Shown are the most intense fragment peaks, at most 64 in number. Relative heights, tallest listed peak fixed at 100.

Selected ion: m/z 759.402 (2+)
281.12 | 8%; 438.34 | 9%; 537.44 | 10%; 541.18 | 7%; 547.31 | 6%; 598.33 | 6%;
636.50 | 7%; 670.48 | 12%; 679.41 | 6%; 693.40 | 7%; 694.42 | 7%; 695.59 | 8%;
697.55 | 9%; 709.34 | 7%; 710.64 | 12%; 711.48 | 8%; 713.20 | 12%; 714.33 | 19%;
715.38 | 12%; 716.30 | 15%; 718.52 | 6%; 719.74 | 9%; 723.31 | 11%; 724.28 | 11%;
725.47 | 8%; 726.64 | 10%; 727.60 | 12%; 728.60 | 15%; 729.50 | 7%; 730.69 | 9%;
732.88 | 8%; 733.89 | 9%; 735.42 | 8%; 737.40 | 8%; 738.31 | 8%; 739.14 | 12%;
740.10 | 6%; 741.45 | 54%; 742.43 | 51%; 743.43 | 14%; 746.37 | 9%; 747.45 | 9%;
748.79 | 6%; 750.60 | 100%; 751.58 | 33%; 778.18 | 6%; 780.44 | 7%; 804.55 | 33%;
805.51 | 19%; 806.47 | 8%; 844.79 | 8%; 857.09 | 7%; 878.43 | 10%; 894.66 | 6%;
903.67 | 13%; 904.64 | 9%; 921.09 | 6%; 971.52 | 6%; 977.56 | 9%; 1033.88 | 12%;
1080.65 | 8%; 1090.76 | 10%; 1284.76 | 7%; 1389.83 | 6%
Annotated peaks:
y4+	438.34
y5+ +V	537.44
y6+ +V	636.50
y8+ +PA	804.55
y9+ +V	903.67
y13+	1389.83
y13++	695.59
b6+	714.33
b10+	1080.65
b12+ +GF	1284.76
b5-NH3+	598.33
b6-NH3+	697.55
parent-H2O++	750.60
y8+ isotope	805.51
y9+ isotope	904.64
Sequences that fit: {"KDENQVPAVVGFSK": "secure, 99%"}
Modifications: none | Elemental formula: C67H108N18O22 | Monoisotopic mass: 1516.7886 Da | Matched intensity: 32% | Bonds covered: 7 of 13 | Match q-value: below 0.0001 | Precursor neutral mass: 1516.789 Da | Residues the ladder does not order: D2-Q5, P7-A8, G11-F12, S13-K14

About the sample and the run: Species sampled: Rattus norvegicus. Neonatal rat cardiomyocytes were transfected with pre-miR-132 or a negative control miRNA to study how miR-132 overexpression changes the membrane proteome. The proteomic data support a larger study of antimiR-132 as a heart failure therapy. The digestion used trypsin. The measurements were made on Orbitrap Fusion Lumos. Fragment m/z values are accurate only to about 0.5.